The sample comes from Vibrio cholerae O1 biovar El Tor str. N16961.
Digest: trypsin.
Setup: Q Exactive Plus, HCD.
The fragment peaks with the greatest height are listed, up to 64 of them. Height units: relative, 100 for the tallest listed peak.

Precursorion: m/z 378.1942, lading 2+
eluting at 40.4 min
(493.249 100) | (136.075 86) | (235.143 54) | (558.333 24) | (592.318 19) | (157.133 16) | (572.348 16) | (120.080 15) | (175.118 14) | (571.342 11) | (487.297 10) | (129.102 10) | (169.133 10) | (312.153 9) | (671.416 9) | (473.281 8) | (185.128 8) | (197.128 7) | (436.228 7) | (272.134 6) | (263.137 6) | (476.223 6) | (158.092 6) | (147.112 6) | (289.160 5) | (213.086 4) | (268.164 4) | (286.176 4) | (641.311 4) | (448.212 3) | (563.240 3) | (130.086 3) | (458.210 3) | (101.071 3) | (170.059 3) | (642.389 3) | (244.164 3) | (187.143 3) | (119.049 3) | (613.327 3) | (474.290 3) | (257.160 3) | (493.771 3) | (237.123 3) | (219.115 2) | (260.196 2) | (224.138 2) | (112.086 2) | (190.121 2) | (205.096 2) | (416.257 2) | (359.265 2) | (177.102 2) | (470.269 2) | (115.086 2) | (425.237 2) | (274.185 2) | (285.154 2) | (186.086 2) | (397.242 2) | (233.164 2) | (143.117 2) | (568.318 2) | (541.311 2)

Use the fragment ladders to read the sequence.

Precursor m/z 378.1942, charge 2+, neutral mass 754.374 Da.

y ladder from the C-terminus, baseline water + proton = 19.018:
y1 175.118: +156.100 = R
y 289.160: +114.042 = maybe N, or G + G
y 436.228: +147.068 = F
y 493.249: +57.021 = G
y 592.318: +99.069 = V
End of the y ladder to MH+: 163.06 = Y

Sequence with mass gaps: YVGF[114.042]R.

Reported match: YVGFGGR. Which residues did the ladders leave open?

114.042 = GG (calculated 114.043)
Calculated mass 754.376 Da; observed 754.374 Da.

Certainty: confident
Fragment matches: 112.086: Imm-R-17, 120.080: Imm-F, 136.075: Imm-Y, 158.092: y(1)-17, 175.118: y(1), 177.102: int(GF-28), 205.096: int(GF), 235.143: a(2), 263.137: b(2), 272.134: y(3)-17, 289.160: y(3), 436.228: y(4), 476.223: y(5)-17, 493.249: y(5), 592.318: y(6)